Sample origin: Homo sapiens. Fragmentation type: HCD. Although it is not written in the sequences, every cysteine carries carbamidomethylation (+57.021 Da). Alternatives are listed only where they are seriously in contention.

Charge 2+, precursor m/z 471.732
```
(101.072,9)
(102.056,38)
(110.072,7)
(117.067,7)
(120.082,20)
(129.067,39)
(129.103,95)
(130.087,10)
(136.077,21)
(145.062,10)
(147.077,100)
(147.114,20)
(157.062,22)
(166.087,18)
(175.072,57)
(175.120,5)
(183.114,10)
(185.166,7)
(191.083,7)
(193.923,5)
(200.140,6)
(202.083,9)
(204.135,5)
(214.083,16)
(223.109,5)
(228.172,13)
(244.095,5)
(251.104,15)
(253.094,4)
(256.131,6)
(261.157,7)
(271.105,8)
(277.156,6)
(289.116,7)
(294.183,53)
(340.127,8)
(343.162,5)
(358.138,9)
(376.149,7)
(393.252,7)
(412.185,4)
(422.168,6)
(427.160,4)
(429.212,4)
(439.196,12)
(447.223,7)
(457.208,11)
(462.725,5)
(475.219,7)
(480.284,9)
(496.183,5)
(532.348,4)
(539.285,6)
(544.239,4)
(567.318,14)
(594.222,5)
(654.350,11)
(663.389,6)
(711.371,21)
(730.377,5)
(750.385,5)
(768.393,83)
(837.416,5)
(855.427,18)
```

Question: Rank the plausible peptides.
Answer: SSGGSSSVKF 99%

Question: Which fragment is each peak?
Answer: 166.087 [y1]; 294.183 [y2]; 393.252 [y3]; 480.284 [y4]; 567.318 [y5]; 654.350 [y6]; 711.371 [y7]; 768.393 [y8]; 855.427 [y9]; 175.072 [b2]; 289.116 [b4]; 376.149 [b5]; 277.156 [y2-NH3]; 750.385 [y8-H2O]; 837.416 [y9-H2O]; 157.062 [b2-H2O]; 214.083 [b3-H2O]; 271.105 [b4-H2O]; 358.138 [b5-H2O]; 147.077 [a2]; 462.725 [precursor-H2O^2+]; 117.067 [int SG-CO]; 145.062 [int SG]; 202.083 [int SGG]; 228.172 [int VK]; 120.082 [imm(F)]

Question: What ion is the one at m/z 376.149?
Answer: The peak at m/z 376.149 is assigned to b5, which represents the first 5 residues (SSGGS), charge 1+.

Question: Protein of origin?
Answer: Keratin, type II cytoskeletal 1 (KRT1, P04264), residues 625 to 634.